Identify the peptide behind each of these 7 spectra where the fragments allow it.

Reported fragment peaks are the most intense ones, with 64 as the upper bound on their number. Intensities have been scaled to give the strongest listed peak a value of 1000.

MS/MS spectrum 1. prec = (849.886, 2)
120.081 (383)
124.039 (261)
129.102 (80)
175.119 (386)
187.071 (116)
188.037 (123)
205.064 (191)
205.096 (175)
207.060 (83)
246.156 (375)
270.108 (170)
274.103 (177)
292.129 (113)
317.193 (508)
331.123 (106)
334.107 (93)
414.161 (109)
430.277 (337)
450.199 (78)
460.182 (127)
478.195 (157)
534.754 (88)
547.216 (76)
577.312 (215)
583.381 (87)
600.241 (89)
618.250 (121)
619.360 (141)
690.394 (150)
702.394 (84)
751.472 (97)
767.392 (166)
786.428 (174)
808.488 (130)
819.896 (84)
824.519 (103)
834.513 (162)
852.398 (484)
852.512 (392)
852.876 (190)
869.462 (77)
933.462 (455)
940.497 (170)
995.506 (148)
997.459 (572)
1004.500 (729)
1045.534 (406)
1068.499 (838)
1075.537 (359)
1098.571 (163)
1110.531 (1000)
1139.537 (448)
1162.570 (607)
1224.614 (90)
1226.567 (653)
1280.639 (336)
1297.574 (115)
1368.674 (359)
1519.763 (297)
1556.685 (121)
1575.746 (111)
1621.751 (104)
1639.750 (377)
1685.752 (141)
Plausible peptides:
  GM[Oxidation]ESGIDDIM[Oxidation]TSLAAR, highly likely
PTMs: oxidation on M2 and oxidation on M10
Theoretical neutral mass: 1697.7600 Da
Share of listed intensity explained: 14%
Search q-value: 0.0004
Precursor neutral mass: 1697.757 Da
Stretches of unproven order: G1-M2, S4-S12
Annotation:
120.081 (383) "unassigned"
124.039 (261) "unassigned"
129.102 (80) "unassigned"
175.119 (386) "y1"
187.071 (116) "unassigned"
188.037 (123) "unassigned"
205.064 (191) "b2"
205.096 (175) "unassigned"
207.060 (83) "unassigned"
246.156 (375) "y2"
270.108 (170) "b3-CH4SO"
274.103 (177) "unassigned"
292.129 (113) "unassigned"
317.193 (508) "y3"
331.123 (106) "unassigned"
334.107 (93) "b3"
414.161 (109) "b5-CH4SO"
430.277 (337) "y4"
450.199 (78) "unassigned"
460.182 (127) "unassigned"
478.195 (157) "unassigned"
534.754 (88) "unassigned"
547.216 (76) "unassigned"
577.312 (215) "unassigned"
583.381 (87) "unassigned"
600.241 (89) "unassigned"
618.250 (121) "unassigned"
619.360 (141) "unassigned"
690.394 (150) "unassigned"
702.394 (84) "unassigned"
751.472 (97) "unassigned"
767.392 (166) "unassigned"
786.428 (174) "unassigned"
808.488 (130) "unassigned"
819.896 (84) "unassigned"
824.519 (103) "unassigned"
834.513 (162) "unassigned"
852.398 (484) "unassigned"
852.512 (392) "unassigned"
852.876 (190) "unassigned"
869.462 (77) "unassigned"
933.462 (455) "unassigned"
940.497 (170) "unassigned"
995.506 (148) "unassigned"
997.459 (572) "unassigned"
1004.500 (729) "unassigned"
1045.534 (406) "unassigned"
1068.499 (838) "unassigned"
1075.537 (359) "unassigned"
1098.571 (163) "unassigned"
1110.531 (1000) "unassigned"
1139.537 (448) "unassigned"
1162.570 (607) "unassigned"
1224.614 (90) "unassigned"
1226.567 (653) "unassigned"
1280.639 (336) "unassigned"
1297.574 (115) "unassigned"
1368.674 (359) "unassigned"
1519.763 (297) "unassigned"
1556.685 (121) "unassigned"
1575.746 (111) "unassigned"
1621.751 (104) "unassigned"
1639.750 (377) "unassigned"
1685.752 (141) "unassigned"

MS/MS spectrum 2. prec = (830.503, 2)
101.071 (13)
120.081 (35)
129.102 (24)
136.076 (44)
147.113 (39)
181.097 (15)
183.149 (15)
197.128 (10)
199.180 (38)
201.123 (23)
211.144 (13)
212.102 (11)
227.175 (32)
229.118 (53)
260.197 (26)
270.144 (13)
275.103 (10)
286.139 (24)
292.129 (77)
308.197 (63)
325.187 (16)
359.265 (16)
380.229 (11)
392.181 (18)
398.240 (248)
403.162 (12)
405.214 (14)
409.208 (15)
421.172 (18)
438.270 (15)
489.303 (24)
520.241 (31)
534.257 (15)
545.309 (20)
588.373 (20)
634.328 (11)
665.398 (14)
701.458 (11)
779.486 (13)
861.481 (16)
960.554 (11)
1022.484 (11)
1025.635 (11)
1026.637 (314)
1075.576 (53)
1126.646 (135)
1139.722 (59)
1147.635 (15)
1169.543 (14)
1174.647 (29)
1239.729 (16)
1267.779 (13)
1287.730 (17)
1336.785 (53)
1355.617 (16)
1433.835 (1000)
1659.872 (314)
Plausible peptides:
  ILPPLPSALANVDVLK, about even
  LLPPLPSALANVDVLK, about even
Mass alone cannot separate the I and L versions.
Precursor neutral mass: 1658.991 Da
Annotation, assuming the first:
101.071 (13) "unassigned"
120.081 (35) "unassigned"
129.102 (24) "y1-H2O"
136.076 (44) "unassigned"
147.113 (39) "y1"
181.097 (15) "unassigned"
183.149 (15) "int(LP-CO)"
197.128 (10) "unassigned"
199.180 (38) "a2"
201.123 (23) "unassigned"
211.144 (13) "int(LP)"
212.102 (11) "unassigned"
227.175 (32) "b2"
229.118 (53) "unassigned"
260.197 (26) "y2"
270.144 (13) "unassigned"
275.103 (10) "unassigned"
286.139 (24) "unassigned"
292.129 (77) "unassigned"
308.197 (63) "int(LPP)"
325.187 (16) "unassigned"
359.265 (16) "y3"
380.229 (11) "unassigned"
392.181 (18) "unassigned"
398.240 (248) "int(LANV)"
403.162 (12) "unassigned"
405.214 (14) "unassigned"
409.208 (15) "unassigned"
421.172 (18) "unassigned"
438.270 (15) "unassigned"
489.303 (24) "unassigned"
520.241 (31) "unassigned"
534.257 (15) "unassigned"
545.309 (20) "unassigned"
588.373 (20) "unassigned"
634.328 (11) "unassigned"
665.398 (14) "unassigned"
701.458 (11) "unassigned"
779.486 (13) "unassigned"
861.481 (16) "unassigned"
960.554 (11) "unassigned"
1022.484 (11) "unassigned"
1025.635 (11) "unassigned"
1026.637 (314) "unassigned"
1075.576 (53) "unassigned"
1126.646 (135) "y11"
1139.722 (59) "unassigned"
1147.635 (15) "unassigned"
1169.543 (14) "unassigned"
1174.647 (29) "unassigned"
1239.729 (16) "y12"
1267.779 (13) "unassigned"
1287.730 (17) "unassigned"
1336.785 (53) "y13"
1355.617 (16) "unassigned"
1433.835 (1000) "y14"
1659.872 (314) "unassigned"

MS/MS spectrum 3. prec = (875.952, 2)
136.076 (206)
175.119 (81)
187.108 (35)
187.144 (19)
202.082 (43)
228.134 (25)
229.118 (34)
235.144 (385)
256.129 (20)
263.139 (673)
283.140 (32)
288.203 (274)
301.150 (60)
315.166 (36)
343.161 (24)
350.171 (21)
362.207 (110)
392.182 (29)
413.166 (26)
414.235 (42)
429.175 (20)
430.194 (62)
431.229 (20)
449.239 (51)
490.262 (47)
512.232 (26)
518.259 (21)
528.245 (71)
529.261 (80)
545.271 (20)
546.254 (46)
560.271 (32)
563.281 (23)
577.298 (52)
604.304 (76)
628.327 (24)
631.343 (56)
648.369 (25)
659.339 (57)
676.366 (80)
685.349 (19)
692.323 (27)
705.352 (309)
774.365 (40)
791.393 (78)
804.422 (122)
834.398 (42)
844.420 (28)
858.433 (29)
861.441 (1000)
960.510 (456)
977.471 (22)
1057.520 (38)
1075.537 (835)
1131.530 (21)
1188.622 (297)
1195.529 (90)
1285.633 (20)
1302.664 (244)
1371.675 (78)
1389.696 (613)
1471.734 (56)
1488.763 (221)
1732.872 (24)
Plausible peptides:
  VYVSNLDVGVTNSDIR, almost certain
PTMs: none
Theoretical neutral mass: 1749.8897 Da
Share of listed intensity explained: 90%
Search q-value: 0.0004
Precursor neutral mass: 1749.889 Da
Stretches of unproven order: V1-Y2, S13-D14
Annotation:
136.076 (206) "immonium Y"
175.119 (81) "y1"
187.108 (35) "int(VS)"
187.144 (19) "unassigned"
202.082 (43) "int(SN)"
228.134 (25) "int(NL)"
229.118 (34) "int(LD)"
235.144 (385) "a2"
256.129 (20) "unassigned"
263.139 (673) "b2"
283.140 (32) "int(VSN-H2O)"
288.203 (274) "y2"
301.150 (60) "int(VSN)"
315.166 (36) "int(SNL)"
343.161 (24) "int(NLD)"
350.171 (21) "int(YVS)"
362.207 (110) "b3"
392.182 (29) "unassigned"
413.166 (26) "unassigned"
414.235 (42) "int(VSNL)"
429.175 (20) "unassigned"
430.194 (62) "int(SNLD)"
431.229 (20) "y8 2+"
449.239 (51) "b4"
490.262 (47) "y4"
512.232 (26) "unassigned"
518.259 (21) "unassigned"
528.245 (71) "unassigned"
529.261 (80) "unassigned"
545.271 (20) "b5-H2O"
546.254 (46) "b5-NH3"
560.271 (32) "unassigned"
563.281 (23) "b5"
577.298 (52) "unassigned"
604.304 (76) "y5"
628.327 (24) "unassigned"
631.343 (56) "unassigned"
648.369 (25) "a6"
659.339 (57) "b6-NH3"
676.366 (80) "b6"
685.349 (19) "unassigned"
692.323 (27) "unassigned"
705.352 (309) "y6"
774.365 (40) "b7-NH3"
791.393 (78) "b7"
804.422 (122) "y7"
834.398 (42) "unassigned"
844.420 (28) "y8-NH3"
858.433 (29) "unassigned"
861.441 (1000) "y8"
960.510 (456) "y9"
977.471 (22) "unassigned"
1057.520 (38) "y10-H2O"
1075.537 (835) "y10"
1131.530 (21) "unassigned"
1188.622 (297) "y11"
1195.529 (90) "unassigned"
1285.633 (20) "y12-NH3"
1302.664 (244) "y12"
1371.675 (78) "y13-H2O"
1389.696 (613) "y13"
1471.734 (56) "y14-NH3"
1488.763 (221) "y14"
1732.872 (24) "unassigned"

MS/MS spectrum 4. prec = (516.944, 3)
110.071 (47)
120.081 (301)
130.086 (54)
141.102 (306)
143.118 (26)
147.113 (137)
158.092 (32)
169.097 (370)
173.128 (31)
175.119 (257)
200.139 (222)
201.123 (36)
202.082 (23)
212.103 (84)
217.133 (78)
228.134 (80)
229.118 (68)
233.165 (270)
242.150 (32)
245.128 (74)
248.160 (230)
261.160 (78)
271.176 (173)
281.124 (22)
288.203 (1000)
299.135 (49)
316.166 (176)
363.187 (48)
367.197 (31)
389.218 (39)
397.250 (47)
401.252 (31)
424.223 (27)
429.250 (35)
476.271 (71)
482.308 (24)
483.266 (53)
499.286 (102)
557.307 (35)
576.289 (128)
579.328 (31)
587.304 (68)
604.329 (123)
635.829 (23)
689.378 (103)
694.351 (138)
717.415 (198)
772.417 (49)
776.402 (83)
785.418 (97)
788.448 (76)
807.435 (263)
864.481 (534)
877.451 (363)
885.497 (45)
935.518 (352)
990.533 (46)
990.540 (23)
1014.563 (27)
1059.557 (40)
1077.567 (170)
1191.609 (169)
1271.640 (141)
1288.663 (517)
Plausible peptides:
  LFPNSITSIHTYR, almost certain
PTMs: none
Theoretical neutral mass: 1547.8096 Da
Share of listed intensity explained: 34%
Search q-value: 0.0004
Precursor neutral mass: 1547.810 Da
Stretches of unproven order: L1-F2, H10-Y12
Annotation:
110.071 (47) "immonium H"
120.081 (301) "immonium F"
130.086 (54) "unassigned"
141.102 (306) "unassigned"
143.118 (26) "unassigned"
147.113 (137) "unassigned"
158.092 (32) "y1-NH3"
169.097 (370) "unassigned"
173.128 (31) "unassigned"
175.119 (257) "y1"
200.139 (222) "unassigned"
201.123 (36) "unassigned"
202.082 (23) "unassigned"
212.103 (84) "unassigned"
217.133 (78) "unassigned"
228.134 (80) "unassigned"
229.118 (68) "unassigned"
233.165 (270) "a2"
242.150 (32) "unassigned"
245.128 (74) "unassigned"
248.160 (230) "unassigned"
261.160 (78) "b2"
271.176 (173) "unassigned"
281.124 (22) "int(PNS-H2O)"
288.203 (1000) "unassigned"
299.135 (49) "int(PNS)"
316.166 (176) "unassigned"
363.187 (48) "unassigned"
367.197 (31) "unassigned"
389.218 (39) "unassigned"
397.250 (47) "unassigned"
401.252 (31) "unassigned"
424.223 (27) "unassigned"
429.250 (35) "unassigned"
476.271 (71) "unassigned"
482.308 (24) "unassigned"
483.266 (53) "unassigned"
499.286 (102) "unassigned"
557.307 (35) "unassigned"
576.289 (128) "y4"
579.328 (31) "unassigned"
587.304 (68) "y10-H2O 2+"
604.329 (123) "unassigned"
635.829 (23) "y11-H2O 2+"
689.378 (103) "y5"
694.351 (138) "unassigned"
717.415 (198) "unassigned"
772.417 (49) "unassigned"
776.402 (83) "y6"
785.418 (97) "unassigned"
788.448 (76) "unassigned"
807.435 (263) "unassigned"
864.481 (534) "unassigned"
877.451 (363) "y7"
885.497 (45) "unassigned"
935.518 (352) "unassigned"
990.533 (46) "unassigned"
990.540 (23) "y8"
1014.563 (27) "unassigned"
1059.557 (40) "y9-H2O"
1077.567 (170) "y9"
1191.609 (169) "y10"
1271.640 (141) "y11-NH3"
1288.663 (517) "y11"

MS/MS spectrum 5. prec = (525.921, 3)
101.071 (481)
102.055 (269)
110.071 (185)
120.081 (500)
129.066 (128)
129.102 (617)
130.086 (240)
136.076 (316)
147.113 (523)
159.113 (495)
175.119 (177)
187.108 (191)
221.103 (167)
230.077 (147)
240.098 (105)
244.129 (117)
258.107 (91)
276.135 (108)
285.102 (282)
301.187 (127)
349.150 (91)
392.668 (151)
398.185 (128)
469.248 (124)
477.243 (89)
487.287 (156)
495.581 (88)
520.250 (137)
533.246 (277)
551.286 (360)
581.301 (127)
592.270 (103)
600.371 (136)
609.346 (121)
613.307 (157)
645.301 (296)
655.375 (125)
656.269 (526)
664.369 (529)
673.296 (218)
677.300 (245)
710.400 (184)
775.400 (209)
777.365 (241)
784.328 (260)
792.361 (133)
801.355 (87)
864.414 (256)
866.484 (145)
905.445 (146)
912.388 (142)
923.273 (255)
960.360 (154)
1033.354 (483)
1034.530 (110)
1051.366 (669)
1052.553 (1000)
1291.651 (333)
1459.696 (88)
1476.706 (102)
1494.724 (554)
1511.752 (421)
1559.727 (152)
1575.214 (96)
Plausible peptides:
  M[Oxidation]HLEEQQLEM[Oxidation]KK, almost certain
PTMs: oxidation on M1 and oxidation on M10
Theoretical neutral mass: 1574.7433 Da
Share of listed intensity explained: 38%
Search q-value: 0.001
Precursor neutral mass: 1574.741 Da
Stretches of unproven order: M1-H2, E9-K11
Annotation:
101.071 (481) "immonium Q"
102.055 (269) "immonium E"
110.071 (185) "immonium H"
120.081 (500) "unassigned"
129.066 (128) "unassigned"
129.102 (617) "y1-H2O"
130.086 (240) "y1-NH3"
136.076 (316) "unassigned"
147.113 (523) "y1"
159.113 (495) "unassigned"
175.119 (177) "unassigned"
187.108 (191) "unassigned"
221.103 (167) "b2-CH4SO"
230.077 (147) "unassigned"
240.098 (105) "unassigned"
244.129 (117) "unassigned"
258.107 (91) "unassigned"
276.135 (108) "unassigned"
285.102 (282) "b2"
301.187 (127) "unassigned"
349.150 (91) "unassigned"
392.668 (151) "b6 2+"
398.185 (128) "b3"
469.248 (124) "unassigned"
477.243 (89) "unassigned"
487.287 (156) "y4-CH4SO"
495.581 (88) "unassigned"
520.250 (137) "precursor-NH3 3+"
533.246 (277) "unassigned"
551.286 (360) "y4"
581.301 (127) "unassigned"
592.270 (103) "b5-CH4SO"
600.371 (136) "y5-CH4SO"
609.346 (121) "unassigned"
613.307 (157) "unassigned"
645.301 (296) "unassigned"
655.375 (125) "unassigned"
656.269 (526) "b5"
664.369 (529) "y5"
673.296 (218) "unassigned"
677.300 (245) "unassigned"
710.400 (184) "unassigned"
775.400 (209) "y6-NH3"
777.365 (241) "unassigned"
784.328 (260) "b6"
792.361 (133) "unassigned"
801.355 (87) "unassigned"
864.414 (256) "unassigned"
866.484 (145) "unassigned"
905.445 (146) "unassigned"
912.388 (142) "b7"
923.273 (255) "unassigned"
960.360 (154) "unassigned"
1033.354 (483) "unassigned"
1034.530 (110) "unassigned"
1051.366 (669) "unassigned"
1052.553 (1000) "unassigned"
1291.651 (333) "y10"
1459.696 (88) "unassigned"
1476.706 (102) "unassigned"
1494.724 (554) "unassigned"
1511.752 (421) "unassigned"
1559.727 (152) "unassigned"
1575.214 (96) "unassigned"

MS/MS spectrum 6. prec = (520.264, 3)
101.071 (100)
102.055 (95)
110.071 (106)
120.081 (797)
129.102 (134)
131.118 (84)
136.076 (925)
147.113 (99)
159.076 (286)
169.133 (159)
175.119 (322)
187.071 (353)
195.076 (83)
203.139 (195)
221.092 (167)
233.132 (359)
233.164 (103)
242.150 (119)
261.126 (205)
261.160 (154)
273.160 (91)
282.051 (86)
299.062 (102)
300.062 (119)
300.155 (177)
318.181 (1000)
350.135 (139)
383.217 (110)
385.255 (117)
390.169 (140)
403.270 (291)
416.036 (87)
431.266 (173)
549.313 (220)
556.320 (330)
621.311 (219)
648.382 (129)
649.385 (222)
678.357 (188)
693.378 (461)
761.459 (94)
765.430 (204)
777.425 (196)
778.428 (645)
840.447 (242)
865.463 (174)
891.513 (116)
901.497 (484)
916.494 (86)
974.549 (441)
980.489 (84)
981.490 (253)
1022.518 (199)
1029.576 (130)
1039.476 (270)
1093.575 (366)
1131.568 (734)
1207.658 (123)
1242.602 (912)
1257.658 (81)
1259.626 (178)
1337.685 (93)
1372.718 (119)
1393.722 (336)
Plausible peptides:
  DALQGSFFHGNPLR, almost certain
PTMs: none
Theoretical neutral mass: 1557.7688 Da
Share of listed intensity explained: 34%
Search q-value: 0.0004
Precursor neutral mass: 1557.770 Da
Stretches of unproven order: D1-A2, G5-F7, G10-N11, P12-L13
Annotation:
101.071 (100) "immonium Q"
102.055 (95) "unassigned"
110.071 (106) "immonium H"
120.081 (797) "immonium F"
129.102 (134) "unassigned"
131.118 (84) "unassigned"
136.076 (925) "unassigned"
147.113 (99) "unassigned"
159.076 (286) "a2"
169.133 (159) "unassigned"
175.119 (322) "y1"
187.071 (353) "b2"
195.076 (83) "unassigned"
203.139 (195) "unassigned"
221.092 (167) "unassigned"
233.132 (359) "unassigned"
233.164 (103) "unassigned"
242.150 (119) "unassigned"
261.126 (205) "unassigned"
261.160 (154) "unassigned"
273.160 (91) "unassigned"
282.051 (86) "unassigned"
299.062 (102) "unassigned"
300.062 (119) "unassigned"
300.155 (177) "b3"
318.181 (1000) "unassigned"
350.135 (139) "unassigned"
383.217 (110) "unassigned"
385.255 (117) "y3"
390.169 (140) "unassigned"
403.270 (291) "unassigned"
416.036 (87) "unassigned"
431.266 (173) "unassigned"
549.313 (220) "unassigned"
556.320 (330) "y5"
621.311 (219) "y11-H2O 2+"
648.382 (129) "unassigned"
649.385 (222) "unassigned"
678.357 (188) "unassigned"
693.378 (461) "y6"
761.459 (94) "unassigned"
765.430 (204) "unassigned"
777.425 (196) "unassigned"
778.428 (645) "unassigned"
840.447 (242) "y7"
865.463 (174) "unassigned"
891.513 (116) "unassigned"
901.497 (484) "unassigned"
916.494 (86) "unassigned"
974.549 (441) "unassigned"
980.489 (84) "unassigned"
981.490 (253) "unassigned"
1022.518 (199) "unassigned"
1029.576 (130) "unassigned"
1039.476 (270) "unassigned"
1093.575 (366) "unassigned"
1131.568 (734) "y10"
1207.658 (123) "unassigned"
1242.602 (912) "y11-NH3"
1257.658 (81) "unassigned"
1259.626 (178) "y11"
1337.685 (93) "unassigned"
1372.718 (119) "y12"
1393.722 (336) "unassigned"

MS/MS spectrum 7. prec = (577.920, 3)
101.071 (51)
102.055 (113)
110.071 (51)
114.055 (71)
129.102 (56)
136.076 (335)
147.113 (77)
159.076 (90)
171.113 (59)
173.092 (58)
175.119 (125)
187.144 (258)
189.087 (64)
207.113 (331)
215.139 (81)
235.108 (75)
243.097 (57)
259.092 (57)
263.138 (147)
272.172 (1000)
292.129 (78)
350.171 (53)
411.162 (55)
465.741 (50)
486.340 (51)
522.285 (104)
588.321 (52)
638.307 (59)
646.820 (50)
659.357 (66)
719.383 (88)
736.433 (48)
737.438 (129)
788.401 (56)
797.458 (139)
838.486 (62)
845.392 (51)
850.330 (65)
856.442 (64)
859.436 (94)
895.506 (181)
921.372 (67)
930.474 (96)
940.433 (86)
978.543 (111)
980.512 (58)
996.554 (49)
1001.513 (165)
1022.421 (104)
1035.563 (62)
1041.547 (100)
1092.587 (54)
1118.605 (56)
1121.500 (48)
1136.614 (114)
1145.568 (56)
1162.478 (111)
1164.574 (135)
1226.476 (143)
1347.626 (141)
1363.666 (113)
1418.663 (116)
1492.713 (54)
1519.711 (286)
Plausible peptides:
  AYGM[Oxidation]TAFEYHGTDPR, highly likely
PTMs: oxidation on M4
Theoretical neutral mass: 1730.7359 Da
Share of listed intensity explained: 32%
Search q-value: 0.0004
Precursor neutral mass: 1730.738 Da
Stretches of unproven order: A1-Y2, M4-A6, F7-E8, Y9-D13
Annotation:
101.071 (51) "unassigned"
102.055 (113) "immonium E"
110.071 (51) "immonium H"
114.055 (71) "unassigned"
129.102 (56) "unassigned"
136.076 (335) "immonium Y"
147.113 (77) "unassigned"
159.076 (90) "unassigned"
171.113 (59) "unassigned"
173.092 (58) "unassigned"
175.119 (125) "y1"
187.144 (258) "unassigned"
189.087 (64) "unassigned"
207.113 (331) "a2"
215.139 (81) "unassigned"
235.108 (75) "b2"
243.097 (57) "unassigned"
259.092 (57) "unassigned"
263.138 (147) "unassigned"
272.172 (1000) "y2"
292.129 (78) "b3"
350.171 (53) "unassigned"
411.162 (55) "int(HGTD)"
465.741 (50) "unassigned"
486.340 (51) "unassigned"
522.285 (104) "unassigned"
588.321 (52) "unassigned"
638.307 (59) "unassigned"
646.820 (50) "unassigned"
659.357 (66) "unassigned"
719.383 (88) "unassigned"
736.433 (48) "unassigned"
737.438 (129) "unassigned"
788.401 (56) "unassigned"
797.458 (139) "unassigned"
838.486 (62) "unassigned"
845.392 (51) "y7"
850.330 (65) "unassigned"
856.442 (64) "unassigned"
859.436 (94) "unassigned"
895.506 (181) "unassigned"
921.372 (67) "unassigned"
930.474 (96) "unassigned"
940.433 (86) "unassigned"
978.543 (111) "unassigned"
980.512 (58) "unassigned"
996.554 (49) "unassigned"
1001.513 (165) "unassigned"
1022.421 (104) "unassigned"
1035.563 (62) "unassigned"
1041.547 (100) "unassigned"
1092.587 (54) "unassigned"
1118.605 (56) "unassigned"
1121.500 (48) "y9"
1136.614 (114) "unassigned"
1145.568 (56) "unassigned"
1162.478 (111) "unassigned"
1164.574 (135) "unassigned"
1226.476 (143) "unassigned"
1347.626 (141) "unassigned"
1363.666 (113) "unassigned"
1418.663 (116) "unassigned"
1492.713 (54) "unassigned"
1519.711 (286) "unassigned"

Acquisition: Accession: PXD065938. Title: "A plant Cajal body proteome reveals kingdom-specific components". The sample derives from Nicotiana benthamiana. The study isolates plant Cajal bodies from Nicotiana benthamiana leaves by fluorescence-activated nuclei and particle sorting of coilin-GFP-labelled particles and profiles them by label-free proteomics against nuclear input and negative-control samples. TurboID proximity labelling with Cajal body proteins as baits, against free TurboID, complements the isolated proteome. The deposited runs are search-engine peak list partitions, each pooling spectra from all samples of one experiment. Enzyme used for proteolysis: trypsin. Fragment peaks have been charge-reduced to 1+ wherever their charge could be determined.